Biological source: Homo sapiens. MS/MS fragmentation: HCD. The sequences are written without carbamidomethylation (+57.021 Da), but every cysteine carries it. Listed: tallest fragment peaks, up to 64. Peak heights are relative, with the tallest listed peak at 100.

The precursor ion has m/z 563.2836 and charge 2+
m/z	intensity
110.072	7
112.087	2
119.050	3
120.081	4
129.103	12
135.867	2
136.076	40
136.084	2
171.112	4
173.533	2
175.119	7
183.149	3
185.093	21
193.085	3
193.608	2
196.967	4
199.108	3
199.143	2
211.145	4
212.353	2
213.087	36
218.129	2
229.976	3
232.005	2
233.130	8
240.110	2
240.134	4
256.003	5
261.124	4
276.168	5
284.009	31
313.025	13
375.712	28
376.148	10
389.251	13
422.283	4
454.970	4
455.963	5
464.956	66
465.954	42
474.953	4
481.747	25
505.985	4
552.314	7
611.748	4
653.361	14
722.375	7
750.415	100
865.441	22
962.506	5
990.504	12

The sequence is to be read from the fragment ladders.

A neutral mass of 1124.553 Da follows from the precursor at m/z 563.2836 with charge 2+.

From a start of water plus a proton (19.018), the y ions read from the C-terminal end:
y1 175.119: +156.101 = R
y2 276.168: +101.049 = T
y3 389.251: +113.083 = L/I
y4 552.314: +163.063 = Y
y5 653.361: +101.047 = T
y6 750.415: +97.054 = P
y7 865.441: +115.026 = D
y8 962.506: +97.065 = P
The whole peptide (MH+) lies 163.05 above the last y ion, matching Y

Here is the b series, read from the N-terminus and starting from a proton (1.007):
b2 261.124: +260.117 = possibly L/I + M(+15.99), or P + Y (order not shown)
b3 376.148: +115.024 = D

The sequence assigned to this spectrum is YPDPTYLTR, and its computed mass is 1124.550 Da. Telling L from I takes more than these masses.

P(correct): 99%
Assignments: {"112.087": "immonium R-NH3", "136.076": "immonium Y", "171.112": "int(PT-CO)", "175.119": "y1", "185.093": "int(PD-CO)", "199.108": "int(PT)", "213.087": "int(PD)", "233.130": "a2", "261.124": "b2", "276.168": "y2", "375.712": "y6²⁺", "376.148": "b3", "389.251": "y3", "481.747": "y8²⁺", "552.314": "y4", "653.361": "y5", "750.415": "y6", "865.441": "y7", "962.506": "y8"}